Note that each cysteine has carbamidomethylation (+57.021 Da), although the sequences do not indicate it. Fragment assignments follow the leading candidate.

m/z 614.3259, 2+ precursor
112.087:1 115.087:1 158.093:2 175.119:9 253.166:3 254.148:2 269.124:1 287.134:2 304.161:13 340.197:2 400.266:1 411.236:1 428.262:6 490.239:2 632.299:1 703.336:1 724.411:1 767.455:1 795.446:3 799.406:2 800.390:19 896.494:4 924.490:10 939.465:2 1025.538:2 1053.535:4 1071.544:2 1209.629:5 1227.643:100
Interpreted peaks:
112.087: immonium R-NH3
158.093: y1-NH3
175.119: y1
254.148: b3-H2O
287.134: y2-NH3
304.161: y2
400.266: a4
411.236: b4-NH3
428.262: b4
632.299: y6
703.336: y7
724.411: b8
767.455: a9
795.446: b9
800.390: y8
896.494: a10
924.490: b10
939.465: y9-NH3
1025.538: a11
1053.535: b11
1227.643: precursor
Proposed peptide: ASLRPAAGAQ(deam)ER
P(correct): 99%
Runners-up: none
Modifications: deamidation on Q10 | Formula: C50H86N18O18 | Bond coverage: 7 of 11 | Source protein: Phycobiliprotein ApcE (apcE, P28035) | Position in protein: 687-698 | Protein's organism: Synechococcus sp.

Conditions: The analysed material came from Synechococcus elongatus PCC 7942 = FACHB-805. Recorded for this sample: strain: PCC 7942; material: cells; genotype: sucrose export strain (CscB-SPS); extract: streptavidin-enriched biotinylated proteins; comparison: RpaA-APEX2 bait versus parent strain without fusion. Proteins were cut into peptides with trypsin. Instrument for these spectra: Q Exactive. Fragments with a clear isotope pattern were recalculated as singly charged ions.